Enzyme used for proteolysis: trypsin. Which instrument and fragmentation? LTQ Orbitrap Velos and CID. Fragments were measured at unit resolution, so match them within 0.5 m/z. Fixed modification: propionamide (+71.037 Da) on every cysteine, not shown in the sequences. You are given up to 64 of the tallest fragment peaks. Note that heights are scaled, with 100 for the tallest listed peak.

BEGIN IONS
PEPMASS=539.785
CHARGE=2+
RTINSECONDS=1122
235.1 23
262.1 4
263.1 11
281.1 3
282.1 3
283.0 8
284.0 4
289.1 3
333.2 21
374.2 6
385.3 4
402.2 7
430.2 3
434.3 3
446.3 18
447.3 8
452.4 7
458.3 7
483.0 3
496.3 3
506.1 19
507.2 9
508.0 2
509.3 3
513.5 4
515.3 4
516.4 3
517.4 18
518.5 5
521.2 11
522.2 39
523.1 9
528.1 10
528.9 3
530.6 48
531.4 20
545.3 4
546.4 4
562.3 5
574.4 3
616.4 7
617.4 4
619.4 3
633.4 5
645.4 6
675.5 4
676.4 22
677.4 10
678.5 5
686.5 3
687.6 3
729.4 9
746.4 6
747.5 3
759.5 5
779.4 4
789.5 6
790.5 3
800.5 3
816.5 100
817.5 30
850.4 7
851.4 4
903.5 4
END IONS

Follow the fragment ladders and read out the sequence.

Precursor (2+) at m/z 539.785: neutral mass 1077.555 Da.

We read the y series from the C-terminus, starting from water plus a proton (19.018):
y2 262.1: +243.1 = a gap that fits D + K/Q, or E + N, or G + W, or R + S (order open)
y3 333.2: +71.1 = A
y4 446.3: +113.1 = L/I
y5 517.4: +71.1 = A
y6 645.4: +128.0 = K/Q
y7 759.5: +114.1 = N
y8 816.5: +57.0 = G
Gap between the last y ion and the whole peptide (MH+): 262.1 = a gap that fits D + F, or D + M(+15.99), or M + M, or V + Y (order open)

b ions: N-terminus first, starting mass one proton (1.007):
b2 263.1: +262.1 = a gap that fits D + F, or D + M(+15.99), or M + M, or V + Y (order open)
b4 434.3: +171.2 = a gap that fits G + N (order open)
b5 562.3: +128.0 = K/Q
b6 633.4: +71.1 = A
b7 746.4: +113.0 = L/I
From the final b ion to the full peptide (MH+, water subtracted): 314.2 = a gap that fits K/Q + W (order open)

Sequence with mass gaps: <262.1>GN(K/Q)ALA<243.1>. L is written for L/I.

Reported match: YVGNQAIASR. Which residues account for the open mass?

262.1 Da is YV, whose residues add up to 262.132.
243.1 Da is SR, whose residues add up to 243.133.
The whole peptide comes to 1077.557 Da, against 1077.555 measured.

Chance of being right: 0.99
Peak labels: 235.1 (a2), 262.1 (y2), 263.1 (b2), 333.2 (y3), 434.3 (b4), 446.3 (y4), 517.4 (y5), 518.5 (y5+i), 530.6 (precursor-H2O^2), 545.3 (b5-NH3), 562.3 (b5), 616.4 (b6-NH3), 617.4 (b6-NH3+i), 633.4 (b6), 645.4 (y6), 729.4 (b7-NH3), 746.4 (b7), 747.5 (b7+i), 759.5 (y7), 789.5 (a8), 800.5 (b8-NH3), 816.5 (y8)